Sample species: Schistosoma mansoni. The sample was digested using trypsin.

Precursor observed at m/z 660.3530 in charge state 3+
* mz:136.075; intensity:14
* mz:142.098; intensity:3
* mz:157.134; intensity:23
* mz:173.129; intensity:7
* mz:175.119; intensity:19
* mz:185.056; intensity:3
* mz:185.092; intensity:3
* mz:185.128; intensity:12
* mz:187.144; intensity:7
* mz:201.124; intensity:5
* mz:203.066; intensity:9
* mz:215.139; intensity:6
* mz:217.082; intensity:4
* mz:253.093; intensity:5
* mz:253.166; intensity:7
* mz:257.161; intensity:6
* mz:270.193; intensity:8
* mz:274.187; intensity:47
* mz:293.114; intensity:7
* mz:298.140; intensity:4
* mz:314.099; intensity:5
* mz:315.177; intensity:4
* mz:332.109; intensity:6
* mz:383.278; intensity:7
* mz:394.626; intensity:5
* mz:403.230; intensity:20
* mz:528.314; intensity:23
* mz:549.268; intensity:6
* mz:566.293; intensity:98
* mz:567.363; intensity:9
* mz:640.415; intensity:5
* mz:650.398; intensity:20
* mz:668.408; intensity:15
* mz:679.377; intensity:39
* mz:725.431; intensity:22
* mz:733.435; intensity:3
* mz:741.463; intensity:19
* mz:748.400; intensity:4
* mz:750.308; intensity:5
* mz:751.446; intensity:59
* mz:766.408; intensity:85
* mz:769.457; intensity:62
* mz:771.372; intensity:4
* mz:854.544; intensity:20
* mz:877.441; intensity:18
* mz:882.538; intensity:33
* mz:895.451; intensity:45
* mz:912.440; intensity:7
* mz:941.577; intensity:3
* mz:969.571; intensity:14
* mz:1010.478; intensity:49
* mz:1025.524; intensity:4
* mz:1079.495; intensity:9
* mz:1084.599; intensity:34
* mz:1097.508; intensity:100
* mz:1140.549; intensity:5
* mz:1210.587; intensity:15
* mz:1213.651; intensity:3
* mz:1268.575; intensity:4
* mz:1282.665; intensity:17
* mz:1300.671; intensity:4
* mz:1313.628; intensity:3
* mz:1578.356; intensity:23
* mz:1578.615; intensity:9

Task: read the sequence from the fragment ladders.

Precursor m/z 660.3530 at 3+ works out to 1978.037 Da neutral mass.

Take water plus a proton (19.018) as the start and read the y series from the C-terminus:
y1 175.119: +156.101 = R
y2 274.187: +99.068 = V
y3 403.230: +129.043 = E
y4 566.293: +163.063 = Y
y5 679.377: +113.084 = L/I
y6 766.408: +87.031 = S
y7 895.451: +129.043 = E
y8 1010.478: +115.027 = D
y9 1097.508: +87.030 = S
y10 1210.587: +113.079 = L/I
Taking the last y ion from MH+ leaves 768.46 = an unread stretch

From the N-terminus, the b series, with one proton (1.007) as its origin:
b2 270.193: +269.186 = a mass that would fit L/I + R
b3 383.278: +113.085 = L/I
b5 567.363: +184.085 = a mass that would fit P + S
b6 668.408: +101.045 = T
b7 769.457: +101.049 = T
b8 882.538: +113.081 = L/I
b9 969.571: +87.033 = S
b10 1084.599: +115.028 = D
b11 1213.651: +129.052 = E
b12 1300.671: +87.020 = S

That gives [269.186]L[184.085]TTLSDESLYEVR; these steps do not settle the rest. Leu and Ile weigh the same, so both are written L.

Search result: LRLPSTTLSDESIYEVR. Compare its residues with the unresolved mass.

- LR: calculated 269.185, observed 269.186
- PS: calculated 184.085, observed 184.085
The peptide's calculated mass is 1978.037 Da.

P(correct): 0.99
Peak identities:
y9	1097.51
y4	566.29
y6	766.41
b7	769.46
b7-H2O	751.45
y8	1010.48
y2	274.19
y7	895.45
y5	679.38
b10	1084.60
b8	882.54
a8	854.54
y3	403.23
b6-H2O	650.40
y1	175.12
a7	741.46
y7-H2O	877.44
b12-H2O	1282.67
b6	668.41
y10	1210.59
Imm-Y	136.08
b9	969.57
b5	567.36
internal-SD	203.07
y9-H2O	1079.50
b2	270.19
b2-NH3	253.17
b3	383.28
internal-YE	293.11
internal-TL-CO	187.14
internal-LS-CO	173.13
internal-TL	215.14
internal-SDE	332.11
y2-NH3	257.16
a6	640.42
internal-SDE-H2O	314.10
internal-LS	201.12
b12	1300.67
internal-ES	217.08
y6-H2O	748.40
b11	1213.65
a9	941.58
internal-PS	185.09
internal-SD-H2O	185.06